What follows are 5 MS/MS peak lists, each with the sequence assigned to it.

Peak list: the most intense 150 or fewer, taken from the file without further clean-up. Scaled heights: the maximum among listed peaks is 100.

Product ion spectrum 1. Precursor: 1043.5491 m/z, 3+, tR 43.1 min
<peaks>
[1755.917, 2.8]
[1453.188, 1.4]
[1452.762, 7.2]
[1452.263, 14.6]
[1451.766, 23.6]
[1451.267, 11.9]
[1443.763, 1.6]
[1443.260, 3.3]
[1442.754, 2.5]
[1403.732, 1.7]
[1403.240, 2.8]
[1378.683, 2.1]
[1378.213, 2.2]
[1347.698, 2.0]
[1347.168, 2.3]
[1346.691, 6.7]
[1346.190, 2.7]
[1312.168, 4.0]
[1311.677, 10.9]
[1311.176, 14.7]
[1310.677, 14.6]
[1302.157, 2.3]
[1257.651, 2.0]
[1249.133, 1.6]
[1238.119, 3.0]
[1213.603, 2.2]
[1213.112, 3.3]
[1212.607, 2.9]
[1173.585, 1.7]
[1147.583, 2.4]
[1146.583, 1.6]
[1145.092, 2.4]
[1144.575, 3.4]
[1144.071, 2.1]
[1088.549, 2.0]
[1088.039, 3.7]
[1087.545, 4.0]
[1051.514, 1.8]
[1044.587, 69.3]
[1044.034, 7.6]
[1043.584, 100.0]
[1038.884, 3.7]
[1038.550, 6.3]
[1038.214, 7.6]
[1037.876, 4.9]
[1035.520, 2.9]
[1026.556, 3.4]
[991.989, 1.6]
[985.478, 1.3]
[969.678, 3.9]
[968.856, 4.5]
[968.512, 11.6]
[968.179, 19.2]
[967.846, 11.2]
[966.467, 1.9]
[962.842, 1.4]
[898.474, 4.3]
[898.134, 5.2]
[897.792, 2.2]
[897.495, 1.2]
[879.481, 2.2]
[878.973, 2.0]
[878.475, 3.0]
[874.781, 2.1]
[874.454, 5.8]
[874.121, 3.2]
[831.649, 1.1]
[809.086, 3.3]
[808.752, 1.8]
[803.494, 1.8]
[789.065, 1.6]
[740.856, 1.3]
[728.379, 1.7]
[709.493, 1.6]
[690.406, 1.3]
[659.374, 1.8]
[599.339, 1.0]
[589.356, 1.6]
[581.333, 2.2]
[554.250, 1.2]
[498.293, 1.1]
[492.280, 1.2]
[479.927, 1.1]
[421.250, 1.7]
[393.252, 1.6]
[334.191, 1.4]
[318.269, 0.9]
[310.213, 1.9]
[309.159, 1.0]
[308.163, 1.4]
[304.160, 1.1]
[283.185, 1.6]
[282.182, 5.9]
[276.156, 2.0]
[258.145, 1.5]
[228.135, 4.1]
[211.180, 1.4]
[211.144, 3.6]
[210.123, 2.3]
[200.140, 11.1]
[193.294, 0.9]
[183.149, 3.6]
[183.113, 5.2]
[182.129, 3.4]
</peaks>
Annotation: 200.140 a2; 210.123 b2-18; 228.135 b2; 258.145 y2-18; 276.156 y2; 282.182 internal PIA; 283.185 internal PIA isotope; 308.163 b3-17; 310.213 internal VPI; 334.191 internal PVH; 421.250 b4-17; 492.280 b5-17; 589.356 y5; 690.406 y6; 803.494 y7; 878.475 y16^2; 878.973 y16^2 isotope; 879.481 y16^2 2nd isotope; 967.846 y27^3; 968.179 y27^3 isotope; 968.512 y27^3 2nd isotope; 991.989 y18-17^2; 1035.520 y19-17^2; 1037.876 precursor-17^3; 1038.214 precursor-17^3 isotope; 1038.550 precursor-17^3 2nd isotope; 1038.884 precursor-17^3 3rd isotope; 1087.545 y20^2; 1088.039 y20^2 isotope; 1088.549 y20^2 2nd isotope; 1144.071 y21^2; 1144.575 y21^2 isotope; 1212.607 y22^2; 1213.112 y22^2 isotope; 1257.651 y11; 1302.157 y24-17^2; 1310.677 y24^2; 1311.176 y24^2 isotope; 1311.677 y24^2 2nd isotope; 1312.168 y24^2 3rd isotope; 1346.190 y25^2; 1346.691 y25^2 isotope; 1442.754 y27-17^2; 1443.260 y27-17^2 isotope; 1443.763 y27-17^2 2nd isotope; 1451.267 y27^2; 1451.766 y27^2 isotope; 1452.263 y27^2 2nd isotope; 1452.762 y27^2 3rd isotope; 1755.917 y16
Ranked matches:
1) QVPIAPVHLSSEDGGDRLSTHELTSLLEK | high, 90%
Calculated mass: 3127.6150 Da; Precursor error: +3.4 ppm; Intensity explained: 48%; Bonds covered: 12 of 28; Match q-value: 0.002; Neutral mass: 3127.625 Da

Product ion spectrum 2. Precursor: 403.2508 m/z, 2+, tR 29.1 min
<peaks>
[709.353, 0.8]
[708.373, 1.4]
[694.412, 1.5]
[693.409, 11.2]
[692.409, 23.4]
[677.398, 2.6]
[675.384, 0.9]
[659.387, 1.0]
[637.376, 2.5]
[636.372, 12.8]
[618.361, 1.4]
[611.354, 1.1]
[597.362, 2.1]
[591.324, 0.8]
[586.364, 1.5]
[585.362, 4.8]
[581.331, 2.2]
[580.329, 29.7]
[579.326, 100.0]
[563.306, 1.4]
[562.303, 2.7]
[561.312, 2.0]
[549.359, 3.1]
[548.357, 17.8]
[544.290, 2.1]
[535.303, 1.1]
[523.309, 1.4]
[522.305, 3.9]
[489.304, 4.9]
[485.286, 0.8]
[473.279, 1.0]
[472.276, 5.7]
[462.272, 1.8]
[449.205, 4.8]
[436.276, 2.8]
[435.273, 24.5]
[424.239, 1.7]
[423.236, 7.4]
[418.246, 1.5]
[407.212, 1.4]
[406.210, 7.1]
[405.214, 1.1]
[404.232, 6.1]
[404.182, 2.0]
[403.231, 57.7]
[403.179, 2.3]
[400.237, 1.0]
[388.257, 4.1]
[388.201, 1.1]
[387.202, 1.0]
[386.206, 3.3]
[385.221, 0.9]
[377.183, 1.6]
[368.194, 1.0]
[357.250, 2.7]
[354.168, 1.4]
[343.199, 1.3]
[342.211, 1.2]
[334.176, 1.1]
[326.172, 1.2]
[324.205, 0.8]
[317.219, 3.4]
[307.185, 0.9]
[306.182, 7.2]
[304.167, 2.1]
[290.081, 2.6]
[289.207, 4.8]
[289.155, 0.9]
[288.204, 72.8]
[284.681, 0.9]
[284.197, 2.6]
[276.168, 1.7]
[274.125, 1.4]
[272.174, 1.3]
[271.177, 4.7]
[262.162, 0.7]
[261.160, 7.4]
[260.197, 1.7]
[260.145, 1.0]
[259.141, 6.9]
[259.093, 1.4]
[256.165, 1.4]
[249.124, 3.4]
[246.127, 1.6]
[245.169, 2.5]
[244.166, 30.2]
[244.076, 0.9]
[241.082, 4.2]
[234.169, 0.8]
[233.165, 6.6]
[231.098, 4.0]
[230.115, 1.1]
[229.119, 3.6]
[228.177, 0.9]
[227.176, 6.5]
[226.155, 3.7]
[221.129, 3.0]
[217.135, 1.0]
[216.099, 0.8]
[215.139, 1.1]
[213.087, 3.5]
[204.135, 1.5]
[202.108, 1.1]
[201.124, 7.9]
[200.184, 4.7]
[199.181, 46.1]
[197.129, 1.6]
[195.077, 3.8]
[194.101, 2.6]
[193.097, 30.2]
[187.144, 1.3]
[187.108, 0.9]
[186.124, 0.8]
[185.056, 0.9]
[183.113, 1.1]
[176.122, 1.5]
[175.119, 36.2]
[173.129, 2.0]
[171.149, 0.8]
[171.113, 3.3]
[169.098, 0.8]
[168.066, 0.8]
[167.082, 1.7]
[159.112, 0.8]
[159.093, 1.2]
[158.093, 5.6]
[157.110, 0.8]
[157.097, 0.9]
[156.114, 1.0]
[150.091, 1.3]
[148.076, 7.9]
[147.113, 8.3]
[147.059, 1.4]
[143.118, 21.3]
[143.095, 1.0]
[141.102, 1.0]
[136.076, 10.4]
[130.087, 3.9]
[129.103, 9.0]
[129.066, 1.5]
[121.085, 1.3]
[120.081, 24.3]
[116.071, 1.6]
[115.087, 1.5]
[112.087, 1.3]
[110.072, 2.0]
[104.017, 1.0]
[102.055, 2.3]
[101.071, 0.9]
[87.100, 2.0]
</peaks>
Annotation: 112.087 immonium R-17; 120.081 immonium F; 121.085 immonium F isotope; 157.110 y1-18; 158.093 y1-17; 175.119 y1; 176.122 y1 isotope; 199.181 a2; 200.184 a2 isotope; 227.176 b2; 228.177 b2 isotope; 259.141 y2-17; 260.145 y2-17 isotope; 276.168 y2; 284.197 b3; 304.167 internal GVF; 405.214 internal GVFT; 406.210 y3-17; 407.212 y3-17 isotope; 423.236 y3; 424.239 y3 isotope; 522.305 y4; 523.309 y4 isotope; 561.312 y5-18; 562.303 y5-17; 563.306 y5-17 isotope; 579.326 y5; 580.329 y5 isotope; 581.331 y5 2nd isotope; 675.384 y6-17; 692.409 y6; 693.409 y6 isotope; 694.412 y6 2nd isotope
Ranked matches:
1) IIGVFTR | very high, 98%
Calculated mass: 804.4858 Da; Precursor error: +1.6 ppm; Intensity explained: 39%; Bonds covered: 6 of 6; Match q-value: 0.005; Neutral mass: 804.487 Da

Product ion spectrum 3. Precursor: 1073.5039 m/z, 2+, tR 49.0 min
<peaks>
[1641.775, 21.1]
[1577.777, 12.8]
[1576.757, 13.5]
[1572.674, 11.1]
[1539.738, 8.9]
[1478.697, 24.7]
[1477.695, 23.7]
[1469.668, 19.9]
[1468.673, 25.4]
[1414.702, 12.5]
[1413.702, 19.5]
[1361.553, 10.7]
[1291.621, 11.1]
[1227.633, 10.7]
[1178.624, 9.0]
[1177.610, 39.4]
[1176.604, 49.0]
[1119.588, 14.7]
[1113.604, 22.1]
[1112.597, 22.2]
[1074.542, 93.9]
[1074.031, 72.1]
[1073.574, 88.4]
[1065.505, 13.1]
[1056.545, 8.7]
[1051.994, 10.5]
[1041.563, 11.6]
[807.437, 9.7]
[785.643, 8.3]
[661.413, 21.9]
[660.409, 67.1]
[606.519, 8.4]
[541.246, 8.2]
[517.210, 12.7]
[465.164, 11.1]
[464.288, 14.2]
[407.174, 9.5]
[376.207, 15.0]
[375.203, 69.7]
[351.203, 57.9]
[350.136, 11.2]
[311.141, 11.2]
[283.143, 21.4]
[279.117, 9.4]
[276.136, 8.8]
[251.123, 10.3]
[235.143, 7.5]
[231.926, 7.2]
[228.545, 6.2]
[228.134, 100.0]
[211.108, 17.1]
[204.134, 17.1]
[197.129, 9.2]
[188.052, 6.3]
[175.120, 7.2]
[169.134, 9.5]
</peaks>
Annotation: 169.134 internal PV-28; 197.129 internal PV; 204.134 y2; 211.108 b2-17; 228.134 b2; 251.123 internal FM-28; 276.136 internal QF; 279.117 internal FM; 350.136 internal YGE; 351.203 y3; 375.203 b3; 376.207 b3 isotope; 407.174 internal QFM; 464.288 y4; 465.164 internal YGED; 517.210 internal PSNAM[+15.9949]; 660.409 y6; 661.413 y6 isotope; 807.437 y7; 1176.604 y11; 1177.610 y11 isotope; 1178.624 y11 2nd isotope; 1227.633 y12-64; 1291.621 y12; 1413.702 y14-64; 1414.702 y14-64 isotope; 1477.695 y14; 1478.697 y14 isotope; 1576.757 y15-64
Ranked matches:
1) VQFMYGEDPSNAM[+15.9949]PVIFGK | very high, 99%
Calculated mass: 2144.9911 Da; Precursor error: +1.0 ppm; Intensity explained: 55%; Bonds covered: 10 of 18; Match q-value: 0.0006; Neutral mass: 2144.993 Da

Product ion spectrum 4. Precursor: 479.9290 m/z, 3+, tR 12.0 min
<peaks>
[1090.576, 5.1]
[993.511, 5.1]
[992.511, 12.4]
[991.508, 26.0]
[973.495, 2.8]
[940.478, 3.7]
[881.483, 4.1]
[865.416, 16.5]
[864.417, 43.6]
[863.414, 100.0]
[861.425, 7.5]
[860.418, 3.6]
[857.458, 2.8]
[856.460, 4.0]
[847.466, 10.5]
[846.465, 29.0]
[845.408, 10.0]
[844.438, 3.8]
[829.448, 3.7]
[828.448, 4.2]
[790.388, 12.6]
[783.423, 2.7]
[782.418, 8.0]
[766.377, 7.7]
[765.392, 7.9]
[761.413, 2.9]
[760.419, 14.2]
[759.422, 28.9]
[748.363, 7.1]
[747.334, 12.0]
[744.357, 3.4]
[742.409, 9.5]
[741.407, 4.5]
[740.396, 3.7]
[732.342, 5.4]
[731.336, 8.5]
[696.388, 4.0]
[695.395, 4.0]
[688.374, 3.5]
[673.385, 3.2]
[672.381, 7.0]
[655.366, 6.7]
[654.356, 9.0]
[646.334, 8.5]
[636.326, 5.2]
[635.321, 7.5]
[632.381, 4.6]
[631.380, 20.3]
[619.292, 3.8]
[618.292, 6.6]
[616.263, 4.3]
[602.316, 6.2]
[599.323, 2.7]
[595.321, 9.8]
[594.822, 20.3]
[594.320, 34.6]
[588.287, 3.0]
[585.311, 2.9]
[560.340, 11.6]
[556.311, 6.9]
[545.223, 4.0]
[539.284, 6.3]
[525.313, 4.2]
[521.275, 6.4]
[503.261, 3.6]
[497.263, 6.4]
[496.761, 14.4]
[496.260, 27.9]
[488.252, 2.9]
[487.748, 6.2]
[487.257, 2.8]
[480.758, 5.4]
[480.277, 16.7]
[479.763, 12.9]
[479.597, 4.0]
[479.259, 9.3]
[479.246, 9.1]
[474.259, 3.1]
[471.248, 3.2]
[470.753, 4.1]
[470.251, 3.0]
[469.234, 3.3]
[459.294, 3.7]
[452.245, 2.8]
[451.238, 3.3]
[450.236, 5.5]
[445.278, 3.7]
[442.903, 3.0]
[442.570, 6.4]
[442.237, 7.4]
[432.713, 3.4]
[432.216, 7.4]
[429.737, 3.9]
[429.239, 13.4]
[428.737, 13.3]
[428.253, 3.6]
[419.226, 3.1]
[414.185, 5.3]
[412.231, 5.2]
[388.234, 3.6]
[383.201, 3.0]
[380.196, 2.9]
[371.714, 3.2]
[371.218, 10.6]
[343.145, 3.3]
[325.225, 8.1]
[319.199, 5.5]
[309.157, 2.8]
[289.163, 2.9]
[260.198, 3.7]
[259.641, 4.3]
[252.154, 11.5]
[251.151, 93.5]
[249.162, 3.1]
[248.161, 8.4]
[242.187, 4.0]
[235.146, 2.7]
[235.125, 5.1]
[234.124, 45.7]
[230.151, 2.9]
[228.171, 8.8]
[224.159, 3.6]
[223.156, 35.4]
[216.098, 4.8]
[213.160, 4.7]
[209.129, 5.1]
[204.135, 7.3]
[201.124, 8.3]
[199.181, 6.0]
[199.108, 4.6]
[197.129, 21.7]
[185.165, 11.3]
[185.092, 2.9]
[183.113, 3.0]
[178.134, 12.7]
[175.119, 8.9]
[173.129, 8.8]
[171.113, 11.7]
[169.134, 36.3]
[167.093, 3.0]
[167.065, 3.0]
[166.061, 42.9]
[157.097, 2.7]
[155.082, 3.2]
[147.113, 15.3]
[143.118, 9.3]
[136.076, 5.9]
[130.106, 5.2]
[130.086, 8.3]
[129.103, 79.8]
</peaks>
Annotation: 129.103 y1-18; 130.086 y1-17; 130.106 y1-18 isotope; 147.113 y1; 223.156 a2; 224.159 a2 isotope; 230.151 y2-18; 248.161 y2; 249.162 y2 isotope; 251.151 b2; 252.154 b2 isotope; 309.157 y6-18^2; 319.199 y3; 325.225 internal PVK; 343.145 internal PMN; 414.185 internal PMNA; 432.216 y8^2; 442.237 y12^3; 442.570 y12^3 isotope; 442.903 y12^3 2nd isotope; 450.236 y4; 451.238 y4 isotope; 474.259 precursor-17^3; 487.257 y9-18^2; 487.748 y9-17^2; 488.252 y9-17^2 isotope; 496.260 y9^2; 496.761 y9^2 isotope; 497.263 y9^2 2nd isotope; 503.261 y5-18; 521.275 y5; 545.223 internal PMNAM; 585.311 y11-18^2; 594.320 y11^2; 594.822 y11^2 isotope; 595.321 y11^2 2nd isotope; 616.263 internal PMNAMA; 618.292 y6-17; 619.292 y6-17 isotope; 635.321 y6; 636.326 y6 isotope; 646.334 b12^2; 845.408 y8-18; 863.414 y8; 864.417 y8 isotope; 865.416 y8 2nd isotope; 973.495 y9-18; 991.508 y9; 992.511 y9 isotope; 993.511 y9 2nd isotope; 1090.576 y10
Ranked matches:
1) LHPVKPMNAMATK | very high, 99%
Calculated mass: 1436.7632 Da; Precursor error: +1.4 ppm; Intensity explained: 48%; Bonds covered: 11 of 12; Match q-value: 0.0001; Neutral mass: 1436.765 Da

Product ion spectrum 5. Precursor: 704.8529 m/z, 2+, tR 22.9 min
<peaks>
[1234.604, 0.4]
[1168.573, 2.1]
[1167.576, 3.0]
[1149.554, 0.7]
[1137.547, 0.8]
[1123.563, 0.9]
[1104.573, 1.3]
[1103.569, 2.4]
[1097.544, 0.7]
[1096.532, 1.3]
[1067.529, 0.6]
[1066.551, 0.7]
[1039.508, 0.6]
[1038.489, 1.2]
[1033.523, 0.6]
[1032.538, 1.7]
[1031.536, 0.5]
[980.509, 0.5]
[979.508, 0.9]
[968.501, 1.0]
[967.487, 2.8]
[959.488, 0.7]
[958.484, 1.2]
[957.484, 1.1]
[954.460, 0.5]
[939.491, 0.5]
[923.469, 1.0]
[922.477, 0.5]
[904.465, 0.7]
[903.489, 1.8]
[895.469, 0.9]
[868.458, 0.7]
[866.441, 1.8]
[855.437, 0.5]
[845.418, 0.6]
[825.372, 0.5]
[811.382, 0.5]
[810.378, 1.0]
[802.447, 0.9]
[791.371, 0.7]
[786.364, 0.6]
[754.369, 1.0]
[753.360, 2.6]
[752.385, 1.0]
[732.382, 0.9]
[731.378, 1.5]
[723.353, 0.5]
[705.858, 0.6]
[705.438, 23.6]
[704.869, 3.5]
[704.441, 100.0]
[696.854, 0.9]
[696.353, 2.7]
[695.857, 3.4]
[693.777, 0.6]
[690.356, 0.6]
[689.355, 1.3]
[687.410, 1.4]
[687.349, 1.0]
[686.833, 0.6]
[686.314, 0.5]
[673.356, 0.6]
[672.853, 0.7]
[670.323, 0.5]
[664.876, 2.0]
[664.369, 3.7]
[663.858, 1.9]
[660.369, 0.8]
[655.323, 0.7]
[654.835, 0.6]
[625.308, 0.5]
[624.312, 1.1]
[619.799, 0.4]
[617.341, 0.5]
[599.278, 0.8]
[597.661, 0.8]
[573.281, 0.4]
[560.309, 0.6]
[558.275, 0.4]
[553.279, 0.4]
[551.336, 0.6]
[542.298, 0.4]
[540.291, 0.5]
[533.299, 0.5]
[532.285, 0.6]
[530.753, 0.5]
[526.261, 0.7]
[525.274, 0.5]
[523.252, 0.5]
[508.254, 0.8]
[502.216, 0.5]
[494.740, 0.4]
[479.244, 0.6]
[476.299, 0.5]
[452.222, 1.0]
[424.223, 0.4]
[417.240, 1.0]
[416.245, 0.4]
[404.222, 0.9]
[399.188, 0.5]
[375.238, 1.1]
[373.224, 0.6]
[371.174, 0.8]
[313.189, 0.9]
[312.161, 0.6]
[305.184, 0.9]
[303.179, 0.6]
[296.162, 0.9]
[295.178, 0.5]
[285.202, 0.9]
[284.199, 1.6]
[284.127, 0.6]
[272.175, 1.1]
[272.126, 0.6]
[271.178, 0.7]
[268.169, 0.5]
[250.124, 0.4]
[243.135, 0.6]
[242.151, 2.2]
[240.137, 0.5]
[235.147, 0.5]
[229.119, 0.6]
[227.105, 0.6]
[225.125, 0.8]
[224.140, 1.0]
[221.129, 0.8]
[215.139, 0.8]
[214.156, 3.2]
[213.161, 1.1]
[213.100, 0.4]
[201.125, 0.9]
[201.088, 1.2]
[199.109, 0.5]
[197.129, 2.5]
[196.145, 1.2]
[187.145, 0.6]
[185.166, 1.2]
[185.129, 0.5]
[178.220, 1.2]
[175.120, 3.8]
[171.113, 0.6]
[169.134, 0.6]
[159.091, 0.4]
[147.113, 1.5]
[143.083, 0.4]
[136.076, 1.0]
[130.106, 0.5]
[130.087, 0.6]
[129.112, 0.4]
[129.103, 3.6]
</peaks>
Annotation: 129.103 y1-18; 130.087 y1-17; 130.106 y1-18 isotope; 147.113 y1; 214.156 a2; 224.140 b2-18; 225.125 b2-17; 242.151 b2; 295.178 b3-18; 296.162 b3-17; 305.184 y3; 313.189 b3; 424.223 b4-18; 452.222 y4; 523.252 y5; 525.274 b5-18; 526.261 b5-17; 560.309 y6-64; 624.312 y6; 689.355 y7-64; 690.356 y7-64 isotope; 695.857 precursor-18^2; 696.353 precursor-18^2 isotope; 696.854 precursor-18^2 2nd isotope; 753.360 y7; 754.369 y7 isotope; 866.441 y8; 868.458 b8-18; 903.489 y9-64; 939.491 b9-18; 957.484 b9; 958.484 b9 isotope; 959.488 b9 2nd isotope; 967.487 y9; 1096.532 y10; 1097.544 y10 isotope; 1103.569 y11-64; 1104.573 y11-64 isotope; 1149.554 y11-18; 1167.576 y11; 1168.573 y11 isotope
Ranked matches:
1) QLAETLETAM[+15.9949]GTK | very high, 99%
Calculated mass: 1407.6915 Da; Precursor error: -0.2 ppm; Intensity explained: 21%; Bonds covered: 10 of 12; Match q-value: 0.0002; Neutral mass: 1407.691 Da

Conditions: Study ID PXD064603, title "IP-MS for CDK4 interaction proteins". The sample was prepared from Homo sapiens. Flag immunoprecipitation-mass spectrometry was used to find proteins that interact with CDK4, seeking deubiquitinases that control CDK4 stability. HEK-293T cells were transfected with Flag-tagged CDK4 or an empty Flag vector and the anti-Flag pull-downs were compared. Experimental condition: strain: HEK-293T; material: cells; genotype: Flag-CDK4 overexpression; treatment: anti-Flag immunoprecipitation; time: 48 h after transfection; extract: Flag M2-agarose pull-down, SDS-PAGE. Protease for the digest: trypsin. Run on Orbitrap Fusion Lumos, fragmented with HCD.